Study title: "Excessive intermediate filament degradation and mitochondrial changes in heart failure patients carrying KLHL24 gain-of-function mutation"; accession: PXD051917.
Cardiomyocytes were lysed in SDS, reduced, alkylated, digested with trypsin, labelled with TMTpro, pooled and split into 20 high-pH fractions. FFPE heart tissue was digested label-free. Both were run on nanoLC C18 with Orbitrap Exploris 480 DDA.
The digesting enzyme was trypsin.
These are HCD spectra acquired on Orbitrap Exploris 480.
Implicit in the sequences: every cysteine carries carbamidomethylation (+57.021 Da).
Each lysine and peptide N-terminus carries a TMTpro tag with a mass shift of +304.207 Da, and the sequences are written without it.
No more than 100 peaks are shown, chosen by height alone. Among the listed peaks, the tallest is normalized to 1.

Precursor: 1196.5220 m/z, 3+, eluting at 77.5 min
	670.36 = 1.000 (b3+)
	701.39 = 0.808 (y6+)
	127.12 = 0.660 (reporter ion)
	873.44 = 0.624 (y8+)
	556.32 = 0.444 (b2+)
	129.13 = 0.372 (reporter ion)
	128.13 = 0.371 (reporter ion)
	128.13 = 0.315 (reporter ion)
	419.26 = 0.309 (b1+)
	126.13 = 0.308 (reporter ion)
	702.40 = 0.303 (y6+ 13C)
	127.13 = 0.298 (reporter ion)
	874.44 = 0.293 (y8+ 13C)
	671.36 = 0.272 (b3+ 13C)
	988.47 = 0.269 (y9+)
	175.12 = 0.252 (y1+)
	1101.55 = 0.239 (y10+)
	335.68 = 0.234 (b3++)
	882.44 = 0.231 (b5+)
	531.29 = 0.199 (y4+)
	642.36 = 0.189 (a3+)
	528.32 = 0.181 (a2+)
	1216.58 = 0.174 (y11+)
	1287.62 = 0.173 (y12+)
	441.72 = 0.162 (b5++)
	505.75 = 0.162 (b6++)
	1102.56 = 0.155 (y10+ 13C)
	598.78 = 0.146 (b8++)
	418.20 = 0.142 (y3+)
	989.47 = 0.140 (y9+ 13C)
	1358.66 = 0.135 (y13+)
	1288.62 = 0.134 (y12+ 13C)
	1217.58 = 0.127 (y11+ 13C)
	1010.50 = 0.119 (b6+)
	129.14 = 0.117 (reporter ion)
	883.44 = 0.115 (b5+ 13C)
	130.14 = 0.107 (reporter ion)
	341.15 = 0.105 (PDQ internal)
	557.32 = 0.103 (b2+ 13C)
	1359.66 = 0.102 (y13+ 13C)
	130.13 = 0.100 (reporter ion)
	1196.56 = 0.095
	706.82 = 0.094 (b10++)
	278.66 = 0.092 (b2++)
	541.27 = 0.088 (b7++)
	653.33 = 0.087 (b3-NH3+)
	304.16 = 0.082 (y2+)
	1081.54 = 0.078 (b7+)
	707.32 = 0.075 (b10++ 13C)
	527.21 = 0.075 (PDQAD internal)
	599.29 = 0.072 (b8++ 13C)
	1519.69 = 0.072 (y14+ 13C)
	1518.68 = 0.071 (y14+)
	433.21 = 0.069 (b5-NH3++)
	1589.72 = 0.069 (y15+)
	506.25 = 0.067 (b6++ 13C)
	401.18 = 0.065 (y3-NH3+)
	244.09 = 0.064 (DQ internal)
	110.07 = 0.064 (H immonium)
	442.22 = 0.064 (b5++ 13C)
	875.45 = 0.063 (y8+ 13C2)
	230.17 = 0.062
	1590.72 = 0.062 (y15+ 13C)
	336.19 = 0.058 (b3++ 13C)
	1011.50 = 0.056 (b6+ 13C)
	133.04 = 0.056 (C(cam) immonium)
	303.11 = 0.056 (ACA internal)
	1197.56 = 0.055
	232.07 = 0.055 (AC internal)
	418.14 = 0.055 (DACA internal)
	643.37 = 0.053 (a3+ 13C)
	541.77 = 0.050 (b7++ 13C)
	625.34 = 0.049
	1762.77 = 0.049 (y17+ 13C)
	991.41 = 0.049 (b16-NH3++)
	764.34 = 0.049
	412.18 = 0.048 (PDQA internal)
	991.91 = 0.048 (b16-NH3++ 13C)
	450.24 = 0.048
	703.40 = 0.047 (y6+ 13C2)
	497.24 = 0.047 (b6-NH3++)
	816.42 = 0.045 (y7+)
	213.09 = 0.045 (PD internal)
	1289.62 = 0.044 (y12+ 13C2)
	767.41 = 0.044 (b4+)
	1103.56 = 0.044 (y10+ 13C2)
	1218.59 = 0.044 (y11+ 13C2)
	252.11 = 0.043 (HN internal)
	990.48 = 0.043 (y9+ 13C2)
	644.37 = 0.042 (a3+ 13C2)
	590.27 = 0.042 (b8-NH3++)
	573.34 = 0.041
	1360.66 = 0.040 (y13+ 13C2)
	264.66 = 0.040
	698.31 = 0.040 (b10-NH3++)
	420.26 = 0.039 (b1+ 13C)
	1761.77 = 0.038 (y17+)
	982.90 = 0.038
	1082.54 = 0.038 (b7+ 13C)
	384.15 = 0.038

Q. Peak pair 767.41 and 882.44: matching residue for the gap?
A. gap=115.03; residue=aspartate (D); residue mass=115.03

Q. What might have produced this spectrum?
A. NHNPDQADTDNNGEGDACAADIDGDGILNER
Chance of being right: 0.99